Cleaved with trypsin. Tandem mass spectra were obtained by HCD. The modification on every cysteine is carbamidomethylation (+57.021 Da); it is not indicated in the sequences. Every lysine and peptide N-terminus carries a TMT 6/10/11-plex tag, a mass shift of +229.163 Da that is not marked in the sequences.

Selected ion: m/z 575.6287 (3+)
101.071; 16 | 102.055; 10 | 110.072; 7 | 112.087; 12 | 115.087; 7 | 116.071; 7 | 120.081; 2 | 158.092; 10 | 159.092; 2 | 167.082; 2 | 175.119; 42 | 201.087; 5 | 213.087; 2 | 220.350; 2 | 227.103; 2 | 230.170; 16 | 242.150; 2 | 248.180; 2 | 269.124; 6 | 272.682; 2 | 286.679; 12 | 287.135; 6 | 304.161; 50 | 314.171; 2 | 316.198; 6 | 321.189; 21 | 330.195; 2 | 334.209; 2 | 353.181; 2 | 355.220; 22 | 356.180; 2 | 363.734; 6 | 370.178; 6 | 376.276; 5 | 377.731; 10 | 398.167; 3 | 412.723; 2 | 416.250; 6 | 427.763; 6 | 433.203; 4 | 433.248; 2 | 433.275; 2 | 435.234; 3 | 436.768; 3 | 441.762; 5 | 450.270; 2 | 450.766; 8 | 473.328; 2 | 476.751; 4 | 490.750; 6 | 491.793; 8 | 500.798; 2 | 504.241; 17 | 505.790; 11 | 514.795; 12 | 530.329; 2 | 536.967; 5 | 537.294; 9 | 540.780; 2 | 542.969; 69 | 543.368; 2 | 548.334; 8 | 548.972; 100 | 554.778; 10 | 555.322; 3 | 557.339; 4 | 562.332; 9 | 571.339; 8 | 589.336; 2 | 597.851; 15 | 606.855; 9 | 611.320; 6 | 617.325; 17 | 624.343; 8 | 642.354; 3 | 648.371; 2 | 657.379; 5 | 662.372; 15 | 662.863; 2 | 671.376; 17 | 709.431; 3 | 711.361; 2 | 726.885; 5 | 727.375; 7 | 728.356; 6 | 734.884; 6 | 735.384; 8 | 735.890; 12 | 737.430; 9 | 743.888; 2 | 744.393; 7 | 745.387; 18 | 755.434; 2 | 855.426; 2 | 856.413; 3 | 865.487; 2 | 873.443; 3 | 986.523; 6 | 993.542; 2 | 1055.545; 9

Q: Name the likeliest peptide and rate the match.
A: {"WRS(ph)LQQLAEER": "confident"}

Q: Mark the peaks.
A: 101.071 (Q immonium); 102.055 (E immonium); 112.087 (R-NH3 immonium); 158.092 (y(1)-NH3); 159.092 (W immonium); 175.119 (y(1)); 201.087 (internal AE); 230.170 (cleaved tag); 242.150 (internal LQ); 286.679 (b(2)(2+)); 287.135 (y(2)-NH3); 304.161 (y(2)); 314.171 (internal LAE); 321.189 (b(3)-H3PO4(2+)); 370.178 (b(3)(2+)); 377.731 (b(4)-H3PO4(2+)); 416.250 (b(1)); 433.203 (y(3)); 441.762 (b(5)-H3PO4(2+)); 490.750 (b(5)(2+)); 504.241 (y(4)); 505.790 (b(6)-H3PO4(2+)); 542.969 (precursor-H3PO4(3+)); 554.778 (b(6)(2+)); 555.322 (b(2)-NH3); 562.332 (b(7)-H3PO4(2+)); 597.851 (b(8)-H3PO4(2+)); 611.320 (b(7)(2+)); 617.325 (y(5)); 662.372 (b(9)-H3PO4(2+)); 711.361 (b(9)(2+)); 727.375 (y(6)-H2O); 728.356 (y(6)-NH3); 745.387 (y(6)); 855.426 (y(7)-H2O); 856.413 (y(7)-NH3); 873.443 (y(7)); 986.523 (y(8)); 1055.545 (y(9)-H3PO4)

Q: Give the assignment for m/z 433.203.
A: At m/z 433.203 the ion is y(3), which denotes the last 3 residues (EER), charge 1+.